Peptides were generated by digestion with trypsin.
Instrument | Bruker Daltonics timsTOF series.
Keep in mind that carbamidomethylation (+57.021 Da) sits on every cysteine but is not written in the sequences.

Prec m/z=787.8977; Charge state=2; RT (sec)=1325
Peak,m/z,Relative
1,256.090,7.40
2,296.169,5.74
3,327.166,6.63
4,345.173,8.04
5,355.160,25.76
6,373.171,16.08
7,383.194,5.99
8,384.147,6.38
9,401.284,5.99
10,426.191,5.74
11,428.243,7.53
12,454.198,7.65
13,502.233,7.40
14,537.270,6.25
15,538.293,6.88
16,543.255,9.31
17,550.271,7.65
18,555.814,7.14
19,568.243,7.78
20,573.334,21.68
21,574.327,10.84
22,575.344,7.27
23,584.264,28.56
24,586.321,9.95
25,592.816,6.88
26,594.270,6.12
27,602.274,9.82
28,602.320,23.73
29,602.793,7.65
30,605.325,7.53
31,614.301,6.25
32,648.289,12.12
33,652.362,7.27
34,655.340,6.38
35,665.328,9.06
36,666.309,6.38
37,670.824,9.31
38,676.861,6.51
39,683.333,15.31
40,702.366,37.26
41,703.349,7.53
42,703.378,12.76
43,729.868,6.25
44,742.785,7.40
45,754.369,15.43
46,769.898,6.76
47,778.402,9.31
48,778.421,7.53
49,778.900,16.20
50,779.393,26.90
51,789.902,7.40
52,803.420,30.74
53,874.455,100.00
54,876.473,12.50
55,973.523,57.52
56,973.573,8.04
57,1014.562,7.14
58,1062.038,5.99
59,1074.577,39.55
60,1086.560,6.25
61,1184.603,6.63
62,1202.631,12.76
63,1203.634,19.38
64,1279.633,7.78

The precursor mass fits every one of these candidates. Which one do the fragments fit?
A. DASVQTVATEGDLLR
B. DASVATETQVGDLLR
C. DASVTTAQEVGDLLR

A (DASVQTVATEGDLLR).

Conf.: 99%
Assignments: 401.284 [y3], 573.334 [y5], 702.366 [y6], 803.420 [y7], 874.455 [y8], 973.523 [y9], 1074.577 [y10], 1202.631 [y11], 373.171 [b4], 602.274 [b6], 592.816 [y11-H2O++], 256.090 [b3-H2O], 355.160 [b4-H2O], 584.264 [b6-H2O], 683.333 [b7-H2O], 754.369 [b8-H2O], 345.173 [a4], 778.900 [prec-H2O++], 779.393 [prec-NH3++]